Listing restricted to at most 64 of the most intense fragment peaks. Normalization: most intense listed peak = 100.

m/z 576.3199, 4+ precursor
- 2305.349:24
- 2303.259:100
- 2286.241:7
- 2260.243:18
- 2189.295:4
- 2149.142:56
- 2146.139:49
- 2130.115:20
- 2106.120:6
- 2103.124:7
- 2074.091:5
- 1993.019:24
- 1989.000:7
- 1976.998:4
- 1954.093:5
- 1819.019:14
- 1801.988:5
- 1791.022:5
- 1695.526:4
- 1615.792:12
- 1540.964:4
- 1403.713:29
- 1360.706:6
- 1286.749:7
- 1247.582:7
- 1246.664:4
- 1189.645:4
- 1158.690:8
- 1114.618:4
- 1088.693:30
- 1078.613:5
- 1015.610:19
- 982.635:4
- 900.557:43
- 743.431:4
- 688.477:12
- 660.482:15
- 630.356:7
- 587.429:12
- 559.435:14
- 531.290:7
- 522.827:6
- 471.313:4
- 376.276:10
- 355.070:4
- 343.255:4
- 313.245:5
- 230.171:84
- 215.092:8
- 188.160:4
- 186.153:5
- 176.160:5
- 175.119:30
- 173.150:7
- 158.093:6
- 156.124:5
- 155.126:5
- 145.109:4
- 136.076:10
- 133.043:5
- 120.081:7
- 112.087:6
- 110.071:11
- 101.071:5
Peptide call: [+229.1629]-K[+229.1629]TPDC[+57.0215]QGNTK[+229.1629]YFR 90%
Molecular formula: C93[13C]12H167N24[15N]3O28S; Intensity explained: 29%; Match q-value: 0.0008; Source protein: Zinc finger transcription factor Trps1 (TRPS1, Q9UHF7); Position in protein: 322-334; Protein's organism: Homo sapiens
Labelled peaks:
101.07,Imm-Q
112.09,Imm-R-NH3
120.08,Imm-F
133.04,Imm-C(cam)
136.08,Imm-Y
158.09,y1-NH3+
175.12,y1+
230.17,whole tag
559.44,a1+
587.43,b1+
660.48,a2+
688.48,b2+
900.56,b4+
1114.62,y7+

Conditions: Material from Homo sapiens was analysed. The sample: strain: iPSC line with NKX2-1 GFP and SFTPC tdTomato reporters; material: iPSC-derived alveolar epithelial type 2 cells; genotype: doxycycline-inducible KRAS G12D in AAVS1; extract: whole proteome; tmt mix: doxycycline vs vehicle. Proteins were subjected to digestion with trypsin. Which instrument? Q Exactive HF-X. The software merged each recognised isotope cluster into one peak at charge 1.